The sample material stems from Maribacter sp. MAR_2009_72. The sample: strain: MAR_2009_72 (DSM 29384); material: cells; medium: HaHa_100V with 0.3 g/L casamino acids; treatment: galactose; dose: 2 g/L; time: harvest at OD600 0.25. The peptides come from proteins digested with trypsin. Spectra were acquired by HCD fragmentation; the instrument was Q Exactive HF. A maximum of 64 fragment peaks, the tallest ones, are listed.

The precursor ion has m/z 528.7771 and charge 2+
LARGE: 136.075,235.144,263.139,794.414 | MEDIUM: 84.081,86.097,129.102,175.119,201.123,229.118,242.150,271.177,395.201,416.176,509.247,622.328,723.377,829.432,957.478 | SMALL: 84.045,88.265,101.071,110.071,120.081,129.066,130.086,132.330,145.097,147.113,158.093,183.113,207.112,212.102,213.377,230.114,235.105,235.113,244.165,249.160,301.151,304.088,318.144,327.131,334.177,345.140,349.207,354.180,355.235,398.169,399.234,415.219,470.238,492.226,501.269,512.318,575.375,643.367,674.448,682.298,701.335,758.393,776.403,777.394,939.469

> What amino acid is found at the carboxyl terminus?
It is arginine (R).

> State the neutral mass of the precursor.
First m/z − 1.00728, then × 2: 1055.540 Da.

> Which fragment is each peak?
y1 +R at 175.119 | y3 +GY at 395.201 | y4 +N at 509.247 | y5 +L at 622.328 | y6 +T at 723.377 | y7 +A at 794.414 | y8 +Y at 957.478 | b2 +VY at 263.139 | b3 +A at 334.177 | y1-NH3 at 158.093 | y7-H2O at 776.403 | y7-NH3 at 777.394 | y8-H2O at 939.469 | y8-H2O^2 at 470.238 | a2 at 235.144 | YA-CO internal at 207.112 | YA internal at 235.105 | immonium L/I at 86.097 | immonium Y at 136.075

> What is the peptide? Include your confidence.
VYATLNGYR
Probability correct: 0.99

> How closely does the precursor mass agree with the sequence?
Expected m/z 528.7773; deviation -0.3 ppm.

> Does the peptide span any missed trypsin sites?
None.

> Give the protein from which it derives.
BNR/Asp-box repeat-containing protein (SAMN05192545_3297, A0ABY0UWM5, Maribacter dokdonensis), residues 704 to 712 (not unique: other genes encoding it, 1).